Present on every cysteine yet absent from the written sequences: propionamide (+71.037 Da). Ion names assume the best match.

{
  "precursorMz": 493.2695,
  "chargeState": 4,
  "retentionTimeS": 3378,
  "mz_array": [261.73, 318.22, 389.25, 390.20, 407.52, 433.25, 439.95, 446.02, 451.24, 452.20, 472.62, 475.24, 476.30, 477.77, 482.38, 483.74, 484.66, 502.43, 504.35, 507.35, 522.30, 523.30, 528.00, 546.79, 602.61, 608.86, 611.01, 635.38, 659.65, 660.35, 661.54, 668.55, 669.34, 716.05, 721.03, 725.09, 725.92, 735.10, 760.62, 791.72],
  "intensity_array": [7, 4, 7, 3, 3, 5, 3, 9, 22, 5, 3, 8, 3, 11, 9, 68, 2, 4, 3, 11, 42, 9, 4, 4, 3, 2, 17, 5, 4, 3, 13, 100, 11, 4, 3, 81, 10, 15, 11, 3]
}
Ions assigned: b5++ = 261.73 | b6++ = 318.22 | y3 = 389.25 | y3 isotope = 390.20 | b4-H2O = 433.25 | y11+++ = 446.02 | b4 = 451.24 | b4 isotope = 452.20 | y8++ = 482.38 | y12+++ = 483.74 | y4 = 502.43 | y13+++ = 507.35 | b5 = 522.30 | b5 isotope = 523.30 | y9++ = 546.79 | y10++ = 611.01 | b6 = 635.38 | b12++ = 661.54 | y11++ = 668.55 | y12++ = 725.09 | b13++ = 735.10 | y13++ = 760.62
Best hit: HVTLALDQEAKDFLIEK (prob. 99%)
Modified residues: none; Calculated mass: 1969.0520 Da; Mass error: -1.6 ppm; Share of listed intensity explained: 84%; Bonds covered: 9 of 16; Order not fixed by the main ion series: H1-L4, A10-D12, I15-K17

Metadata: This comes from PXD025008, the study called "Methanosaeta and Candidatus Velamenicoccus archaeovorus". Sample conditions: run type: fraction series; organism: Methanosaeta and Candidatus Velamenicoccus archaeovorus (enrichment culture); material: cells; medium: methanogenic medium with limonene as carbon source; extract: 10 000 S pellet (10kS cells); fraction: gel slice 04. The protease used was trypsin. Instrument: LTQ Orbitrap Velos; fragmentation: CID. Fragment tolerance: 0.5 m/z.